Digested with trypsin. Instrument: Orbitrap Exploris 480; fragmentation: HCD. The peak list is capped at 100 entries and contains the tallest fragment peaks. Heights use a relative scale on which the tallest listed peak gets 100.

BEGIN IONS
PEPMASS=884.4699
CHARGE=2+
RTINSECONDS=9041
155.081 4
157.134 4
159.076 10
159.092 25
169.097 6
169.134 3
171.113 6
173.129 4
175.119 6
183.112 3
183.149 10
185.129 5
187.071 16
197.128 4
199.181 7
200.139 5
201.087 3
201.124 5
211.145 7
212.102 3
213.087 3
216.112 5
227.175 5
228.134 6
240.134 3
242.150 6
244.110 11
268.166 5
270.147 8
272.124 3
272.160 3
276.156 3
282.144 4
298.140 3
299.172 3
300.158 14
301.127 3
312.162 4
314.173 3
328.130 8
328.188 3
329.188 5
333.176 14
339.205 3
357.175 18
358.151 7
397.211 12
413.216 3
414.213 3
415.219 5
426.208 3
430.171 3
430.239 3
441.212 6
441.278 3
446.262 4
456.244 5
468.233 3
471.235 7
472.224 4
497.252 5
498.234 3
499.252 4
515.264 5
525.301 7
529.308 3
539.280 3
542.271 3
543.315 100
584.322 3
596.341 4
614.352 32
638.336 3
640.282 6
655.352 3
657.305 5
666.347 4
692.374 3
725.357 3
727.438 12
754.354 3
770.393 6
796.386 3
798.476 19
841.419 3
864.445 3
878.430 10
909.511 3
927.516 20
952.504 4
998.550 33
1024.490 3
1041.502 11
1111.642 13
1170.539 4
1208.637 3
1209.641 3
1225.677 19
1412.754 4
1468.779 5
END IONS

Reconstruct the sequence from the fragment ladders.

For the precursor at m/z 884.4699 in charge state 2+, the neutral mass is 1766.925 Da.

From a start of water plus a proton (19.018), the y ions read from the C-terminal end:
y2 276.156: +257.138 = a gap (could be E + K, or R + T, in either order)
y3 333.176: +57.020 = G
y4 446.262: +113.086 = L/I
y5 543.315: +97.053 = P
y6 614.352: +71.037 = A
y7 727.438: +113.086 = L/I
y8 798.476: +71.038 = A
y9 927.516: +129.040 = E
y10 998.550: +71.034 = A
y11 1111.642: +113.092 = L/I
y12 1225.677: +114.035 = N
y14 1468.779: +243.102 = a gap (could be D + K, or D + Q, or E + N, or G + W, in either order)
From the last y ion to the whole peptide (MH+): 299.15 = a gap (could be L/I + W, in either order)

b ladder, read from the N-terminal end, beginning with a proton (1.007):
b? 187.071: +186.064 = a gap (could be W, or A + D, or E + G, in either order)
b? 300.158: +113.087 = L/I
b? 357.175: +57.017 = G
b? 657.305: +300.130 = a gap (could be H + Y, or N + W, in either order)
b? 770.393: +113.088 = L/I
b? 841.419: +71.026 = A
b? 1041.502: +200.083 = a gap (could be A + E, in either order)

The complement of y 1225.677 lies 186.09 from b 357.175: W

What the steps support is <gap 186.064>LGWNLAEALAPLG<gap 257.138>; they leave the rest open. Leu and Ile weigh the same, so both are written L.

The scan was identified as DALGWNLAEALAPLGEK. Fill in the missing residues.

DA weighs 186.064, for the gap of 186.064.
EK weighs 257.138, for the gap of 257.138.
Whole peptide: calculated 1766.920 Da, measured 1766.925.

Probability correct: 99%
Matched peaks:
  276.156 y2 +EK
  333.176 y3 +G
  446.262 y4 +L
  543.315 y5 +P
  614.352 y6 +A
  727.438 y7 +L
  798.476 y8 +A
  927.516 y9 +E
  998.550 y10 +A
  1111.642 y11 +L
  1225.677 y12 +N
  1468.779 y14 +GW
  187.071 b2 +DA
  300.158 b3 +L
  357.175 b4 +G
  657.305 b6 +WN
  770.393 b7 +L
  841.419 b8 +A
  1041.502 b10 +EA
  525.301 y5-H2O
  596.341 y6-H2O
  909.511 y9-H2O
  1208.637 y12-NH3
  282.144 b3-H2O
  640.282 b6-NH3
  1024.490 b10-NH3
  159.076 a2
  272.160 a3
  157.134 internal AL-CO
  169.097 internal AP
  171.113 internal LG
  183.149 internal PL-CO
  185.129 internal AL
  200.139 internal NL-CO
  201.087 internal AE
  211.145 internal PL
  216.112 internal GW-CO
  228.134 internal NL
  242.150 internal ALG
  244.110 internal GW
  268.166 internal PLG
  272.124 internal AEA
  299.172 internal NLA
  314.173 internal LAE
  339.205 internal APLG
  358.151 internal GWN
  397.211 internal PLGE
  414.213 internal WNL
  471.235 internal LGWN
  159.092 Imm-W
  1209.641 y12-NH3 13C
Probable second peptide in the scan: LIVDLIYEGGIANMNYSISNNAEYGEYVTGPR, charge 4, m/z 884.68; its peaks: y1 175.119, b2 227.175, y4 430.239, y5 529.308, y6 692.374, y10 1170.539